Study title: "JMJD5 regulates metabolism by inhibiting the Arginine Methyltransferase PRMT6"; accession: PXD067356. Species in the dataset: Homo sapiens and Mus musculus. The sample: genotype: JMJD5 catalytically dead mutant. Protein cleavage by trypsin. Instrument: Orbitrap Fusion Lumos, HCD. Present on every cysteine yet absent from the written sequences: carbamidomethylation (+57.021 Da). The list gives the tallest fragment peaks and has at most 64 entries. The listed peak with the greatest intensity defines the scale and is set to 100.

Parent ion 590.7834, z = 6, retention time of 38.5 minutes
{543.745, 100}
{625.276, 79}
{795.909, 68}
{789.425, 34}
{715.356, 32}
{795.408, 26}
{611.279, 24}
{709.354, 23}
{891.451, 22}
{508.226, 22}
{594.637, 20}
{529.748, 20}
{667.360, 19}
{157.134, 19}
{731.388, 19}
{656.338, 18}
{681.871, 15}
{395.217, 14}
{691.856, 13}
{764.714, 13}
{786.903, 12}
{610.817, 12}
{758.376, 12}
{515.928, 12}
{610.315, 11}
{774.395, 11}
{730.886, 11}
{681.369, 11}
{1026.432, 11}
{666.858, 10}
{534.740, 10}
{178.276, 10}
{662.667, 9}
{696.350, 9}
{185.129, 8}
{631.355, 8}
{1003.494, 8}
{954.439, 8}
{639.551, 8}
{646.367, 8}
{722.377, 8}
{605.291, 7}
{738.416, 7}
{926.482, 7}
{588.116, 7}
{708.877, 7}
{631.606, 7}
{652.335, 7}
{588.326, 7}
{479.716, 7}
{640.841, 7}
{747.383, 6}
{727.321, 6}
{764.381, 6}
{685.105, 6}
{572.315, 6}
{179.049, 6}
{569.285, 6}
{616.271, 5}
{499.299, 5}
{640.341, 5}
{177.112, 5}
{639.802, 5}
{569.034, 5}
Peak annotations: y6 (789.425); y6(2+) (395.217); y7 +H (926.482); y10(2+) +FMV (652.335); y11(2+) +L (708.877); y12(2+) +M (774.395); y14(2+) +PH (891.451); y14(3+) (594.637); y16(3+) +GF (662.667); y17(3+) +T (696.350); y18(3+) +G (715.356); y19(3+) +F (764.381); b5 (605.291); b8(2+) +HTD (479.716); b9(2+) +G (508.226); b10(2+) +A (543.745); b11(2+) +Y (625.276); b13(2+) +FG (727.321); b10-H2O(2+) (534.740); b11-H2O(2+) (616.271); y19(3+) isotope (764.714)
Peptide call: SSRHHHTDGAYFGTGFPHMLFMVHPEYRPK, strong, 90%
Modifications: none
Elemental formula: C161H227N47O41S2
Monoisotopic mass: 3538.6564 Da
Explained intensity: 45%
Backbone bonds with an ion: 14 of 29
Observed mass: 3538.657 Da
Order not fixed by the main ion series: S1-H5, H6-D8, G15-F16, P17-H18, F21-V23, P25-K30